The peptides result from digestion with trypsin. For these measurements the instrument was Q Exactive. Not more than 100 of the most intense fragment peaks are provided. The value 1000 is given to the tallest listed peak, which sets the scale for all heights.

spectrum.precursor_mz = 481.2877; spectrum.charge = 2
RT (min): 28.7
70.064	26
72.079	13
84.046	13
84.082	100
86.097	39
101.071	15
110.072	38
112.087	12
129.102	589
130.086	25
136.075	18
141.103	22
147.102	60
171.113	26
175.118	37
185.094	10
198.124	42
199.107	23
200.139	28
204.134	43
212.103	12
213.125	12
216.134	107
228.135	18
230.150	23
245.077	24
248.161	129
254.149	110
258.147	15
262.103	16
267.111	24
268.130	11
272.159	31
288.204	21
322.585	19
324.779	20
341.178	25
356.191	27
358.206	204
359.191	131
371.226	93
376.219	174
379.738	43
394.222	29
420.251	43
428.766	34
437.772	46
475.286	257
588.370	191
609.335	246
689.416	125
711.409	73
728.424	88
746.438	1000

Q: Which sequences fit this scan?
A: SKGTLVQTK [0.99]

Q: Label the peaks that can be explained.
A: 746.438 y7, 129.102 y1-H2O, 475.286 y4, 358.206 y3-H2O, 588.370 y5, 376.219 y3, 359.191 y3-NH3, 248.161 y2, 689.416 y6, 254.149 internal-GTL-H2O, 216.134 b2, 84.082 Imm-K-NH3, 371.226 internal-GTLV, 728.424 y7-H2O, 437.772 y8^2+, 198.124 b2-H2O, 86.097 Imm-L/I, 428.766 y8-H2O^2+, 272.159 internal-GTL, 200.139 internal-VQ-CO, 356.191 b4-H2O, 130.086 y1-NH3, 230.150 y2-H2O, 199.107 b2-NH3, 228.135 internal-VQ, 101.071 Imm-Q, 72.079 Imm-V

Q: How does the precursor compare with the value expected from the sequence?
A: The calculated m/z equals 481.2875; accordingly, the error equals +0.5 ppm.